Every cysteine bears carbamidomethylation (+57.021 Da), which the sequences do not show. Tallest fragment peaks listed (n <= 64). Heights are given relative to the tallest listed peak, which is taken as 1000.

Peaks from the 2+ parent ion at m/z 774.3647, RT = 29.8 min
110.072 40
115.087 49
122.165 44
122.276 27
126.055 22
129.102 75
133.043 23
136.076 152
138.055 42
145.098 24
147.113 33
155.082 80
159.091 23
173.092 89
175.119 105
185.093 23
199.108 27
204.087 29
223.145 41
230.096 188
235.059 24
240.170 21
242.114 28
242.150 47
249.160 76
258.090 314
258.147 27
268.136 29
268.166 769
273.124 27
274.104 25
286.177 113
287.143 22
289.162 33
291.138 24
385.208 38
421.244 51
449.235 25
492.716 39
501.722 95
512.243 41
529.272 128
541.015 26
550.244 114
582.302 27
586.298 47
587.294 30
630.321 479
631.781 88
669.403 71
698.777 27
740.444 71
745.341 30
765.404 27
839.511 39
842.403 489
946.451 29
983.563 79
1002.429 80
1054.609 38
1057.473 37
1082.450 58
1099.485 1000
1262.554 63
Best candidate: ATLYPCPDTPQER 0.99
Mods: only the fixed ones
Elemental formula: C66H102N18O23S
Monoisotopic mass: 1546.7086 Da
Error: +4.0 ppm
Intensity explained: 77%
Bonds covered: 9 of 12
Precursor neutral mass: 1546.715 Da
Order not fixed by the main ion series: A1-T2, P10-E12
Annotation:
mz,ion
1099.485,y9
268.166,b3-H2O
842.403,y7
630.321,y5
258.090,internal PC
230.096,internal PC-CO
136.076,immonium Y
529.272,y4
550.244,y9(2+)
286.177,b3
175.119,y1
501.722,y8(2+)
173.092,b2
631.781,y10(2+)
155.082,b2-H2O
1002.429,y8
1262.554,y10
1082.450,y9-NH3
421.244,a4
512.243,y4-NH3
492.716,y8-H2O(2+)
745.341,y6
199.108,internal TP
449.235,b4
145.098,a2
133.043,immonium C(cam)

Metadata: Digestion protease: trypsin. Fragmentation: HCD.